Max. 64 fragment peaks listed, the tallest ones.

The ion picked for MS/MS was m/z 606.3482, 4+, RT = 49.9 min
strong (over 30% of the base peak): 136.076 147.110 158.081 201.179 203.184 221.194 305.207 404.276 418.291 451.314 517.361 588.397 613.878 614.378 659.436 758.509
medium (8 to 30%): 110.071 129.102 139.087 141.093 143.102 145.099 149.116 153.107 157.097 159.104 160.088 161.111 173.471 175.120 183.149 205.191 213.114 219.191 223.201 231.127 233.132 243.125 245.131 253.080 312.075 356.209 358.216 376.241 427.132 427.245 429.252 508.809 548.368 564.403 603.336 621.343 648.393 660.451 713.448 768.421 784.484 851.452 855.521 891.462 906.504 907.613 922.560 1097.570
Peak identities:
- 451.314: y1
- 548.368: y2
- 508.809: y7²⁺
- 613.878: y9²⁺
- 376.241: b1
- 621.343: b4
- 768.421: b5
- 1097.570: b8
- 855.521: y5-NH3
- 603.336: b4-H2O
- 851.452: b6-H2O
Best match: (itraq8)-AGSTFTIDVPISGRPAPK(itraq8) [90%]
Chemical formula: C95[13C]14H180N28[15N]2O31
Error: -8.4 ppm
Bond coverage: 8 of 17
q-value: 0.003
Neutral mass: 2421.364 Da
Residues whose order the peaks leave open: G2-T4, T6-D8, P10-I11, S12-A16

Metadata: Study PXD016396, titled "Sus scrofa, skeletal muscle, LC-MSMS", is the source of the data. Sample organism: Sus scrofa domesticus. Protein cleavage by trypsin. Instrument: Orbitrap Fusion, HCD.